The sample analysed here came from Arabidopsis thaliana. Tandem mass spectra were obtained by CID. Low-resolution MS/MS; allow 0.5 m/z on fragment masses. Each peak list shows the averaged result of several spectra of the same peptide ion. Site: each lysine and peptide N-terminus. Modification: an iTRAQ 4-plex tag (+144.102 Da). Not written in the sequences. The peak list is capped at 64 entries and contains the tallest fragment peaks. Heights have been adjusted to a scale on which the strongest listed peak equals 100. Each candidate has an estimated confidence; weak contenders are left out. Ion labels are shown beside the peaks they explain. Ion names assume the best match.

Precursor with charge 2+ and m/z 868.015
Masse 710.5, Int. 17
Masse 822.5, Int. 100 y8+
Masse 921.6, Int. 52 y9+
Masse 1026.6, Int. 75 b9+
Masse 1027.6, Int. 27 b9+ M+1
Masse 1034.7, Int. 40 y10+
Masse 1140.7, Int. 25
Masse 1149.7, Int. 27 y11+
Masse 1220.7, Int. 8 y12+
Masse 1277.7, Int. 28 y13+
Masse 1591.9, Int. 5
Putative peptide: ALEGADLVIIPAGVPR
Assignment confidence: good, 90%
Mods: only the fixed ones | Intensity explained: 88%